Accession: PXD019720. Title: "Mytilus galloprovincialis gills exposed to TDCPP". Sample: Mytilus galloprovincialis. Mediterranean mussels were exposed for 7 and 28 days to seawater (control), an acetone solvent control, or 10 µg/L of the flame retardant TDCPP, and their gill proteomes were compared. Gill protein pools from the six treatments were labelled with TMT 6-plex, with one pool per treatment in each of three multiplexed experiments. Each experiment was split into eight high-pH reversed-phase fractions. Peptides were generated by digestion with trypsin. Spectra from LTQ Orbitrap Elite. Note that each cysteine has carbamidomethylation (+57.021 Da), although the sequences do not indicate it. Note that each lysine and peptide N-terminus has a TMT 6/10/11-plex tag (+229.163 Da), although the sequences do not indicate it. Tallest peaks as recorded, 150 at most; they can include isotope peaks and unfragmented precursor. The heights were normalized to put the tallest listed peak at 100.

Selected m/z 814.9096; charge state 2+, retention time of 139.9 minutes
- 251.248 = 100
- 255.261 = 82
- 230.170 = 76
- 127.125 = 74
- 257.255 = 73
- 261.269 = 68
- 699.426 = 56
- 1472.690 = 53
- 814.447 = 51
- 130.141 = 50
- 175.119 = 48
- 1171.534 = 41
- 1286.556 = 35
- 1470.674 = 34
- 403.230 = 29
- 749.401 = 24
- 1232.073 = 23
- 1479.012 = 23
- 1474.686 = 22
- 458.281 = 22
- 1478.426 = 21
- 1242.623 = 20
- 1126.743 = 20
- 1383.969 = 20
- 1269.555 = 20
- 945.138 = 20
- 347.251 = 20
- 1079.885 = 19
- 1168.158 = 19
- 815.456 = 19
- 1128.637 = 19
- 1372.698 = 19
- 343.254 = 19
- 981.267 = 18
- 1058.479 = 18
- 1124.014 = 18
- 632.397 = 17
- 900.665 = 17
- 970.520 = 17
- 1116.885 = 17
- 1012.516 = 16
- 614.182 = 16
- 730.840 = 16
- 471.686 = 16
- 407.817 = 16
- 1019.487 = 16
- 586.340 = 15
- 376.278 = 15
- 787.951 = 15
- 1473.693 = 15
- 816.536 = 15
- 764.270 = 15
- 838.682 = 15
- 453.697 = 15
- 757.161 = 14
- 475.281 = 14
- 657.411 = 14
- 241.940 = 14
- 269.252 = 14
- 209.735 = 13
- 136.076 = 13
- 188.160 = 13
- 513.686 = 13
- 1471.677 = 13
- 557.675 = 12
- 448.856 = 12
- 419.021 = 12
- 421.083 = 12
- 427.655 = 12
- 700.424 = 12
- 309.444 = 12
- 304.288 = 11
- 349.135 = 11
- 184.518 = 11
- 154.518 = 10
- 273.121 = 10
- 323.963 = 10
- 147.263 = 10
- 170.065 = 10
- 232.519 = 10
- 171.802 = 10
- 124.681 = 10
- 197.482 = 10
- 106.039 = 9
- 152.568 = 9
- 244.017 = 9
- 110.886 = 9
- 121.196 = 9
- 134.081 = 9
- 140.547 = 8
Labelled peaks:
tag reporter 127.125
tag reporter 130.141
imm. Y 136.076
y1 175.119
whole tag 230.170
y2-NH3 273.121
b1 343.254
y3 403.230
b2 458.281
b4 586.340
b5 749.401
y10 1171.534
y11 1286.556
Best candidate: LDAGYNTFDIDR, almost certain, 99%
Modified residues: only the fixed ones
Elemental formula: C69[13C]4H110N17[15N]O24
Monoisotopic mass: 1627.8045 Da
Mass error: +0.1 ppm
Explained intensity: 23%
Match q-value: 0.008
Neutral mass: 1627.805 Da
Order taken from the database: A3-G4, N6-D9, I10-D11